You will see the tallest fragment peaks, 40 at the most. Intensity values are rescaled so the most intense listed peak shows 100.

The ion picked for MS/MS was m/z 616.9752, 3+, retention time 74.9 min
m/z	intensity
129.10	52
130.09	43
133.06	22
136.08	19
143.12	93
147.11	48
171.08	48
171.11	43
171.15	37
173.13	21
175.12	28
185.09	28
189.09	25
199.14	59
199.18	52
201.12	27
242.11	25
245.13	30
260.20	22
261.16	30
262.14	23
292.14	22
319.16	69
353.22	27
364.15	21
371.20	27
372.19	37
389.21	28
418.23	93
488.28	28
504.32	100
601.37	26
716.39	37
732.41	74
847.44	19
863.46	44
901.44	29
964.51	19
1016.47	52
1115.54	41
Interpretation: LIDTPGHVDFTYEVSR (0.80)
Neutral mass: 1847.904 Da
Labelled peaks:
175.12 → y1
901.44 → y7
1016.47 → y8
1115.54 → y9
245.13 → y2-NH3
199.18 → a2
136.08 → Imm-Y

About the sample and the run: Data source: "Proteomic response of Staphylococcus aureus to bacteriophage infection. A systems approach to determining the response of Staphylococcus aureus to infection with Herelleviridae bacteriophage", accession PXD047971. Sample organism: Staphylococcus aureus. Sample conditions: strain: SA191REV (sequence type 239); material: cells; medium: LB. Peptides were produced with trypsin as the protease. These spectra were measured on Q Exactive HF.